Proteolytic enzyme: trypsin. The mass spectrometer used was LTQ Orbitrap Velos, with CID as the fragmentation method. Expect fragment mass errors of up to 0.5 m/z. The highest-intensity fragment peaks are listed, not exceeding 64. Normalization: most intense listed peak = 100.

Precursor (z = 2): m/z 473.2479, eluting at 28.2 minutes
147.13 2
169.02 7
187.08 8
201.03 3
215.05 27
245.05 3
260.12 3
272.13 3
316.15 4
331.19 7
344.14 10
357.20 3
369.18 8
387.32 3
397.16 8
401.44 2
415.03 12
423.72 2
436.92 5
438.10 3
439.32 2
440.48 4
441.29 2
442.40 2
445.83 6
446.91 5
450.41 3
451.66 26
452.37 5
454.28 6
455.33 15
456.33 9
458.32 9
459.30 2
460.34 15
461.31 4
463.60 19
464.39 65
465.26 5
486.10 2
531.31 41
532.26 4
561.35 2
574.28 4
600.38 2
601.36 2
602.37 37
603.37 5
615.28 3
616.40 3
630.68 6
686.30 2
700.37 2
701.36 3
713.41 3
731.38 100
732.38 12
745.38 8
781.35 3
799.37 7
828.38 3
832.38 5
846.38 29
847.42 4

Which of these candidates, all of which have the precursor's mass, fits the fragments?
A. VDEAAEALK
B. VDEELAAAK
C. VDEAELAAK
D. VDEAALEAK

VDEAAEALK, choice A.

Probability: 99%
Ions assigned:
ion	m/z
y1	147.13
a2	187.08
b2	215.05
y2	260.12
a3	316.15
y3	331.19
b3	344.14
b4-H2O	397.16
b4 or y8-H2O(2+)	415.03
y4	460.34
y4 iso1	461.31
precursor-H2O(2+)	464.39
y5	531.31
y5 iso1	532.26
y6	602.37
y6 iso1	603.37
b6	615.28
b7	686.30
y7-H2O	713.41
y7	731.38
y7 iso1	732.38
b8-H2O	781.35
b8	799.37
y8-H2O	828.38
y8	846.38
y8 iso1	847.42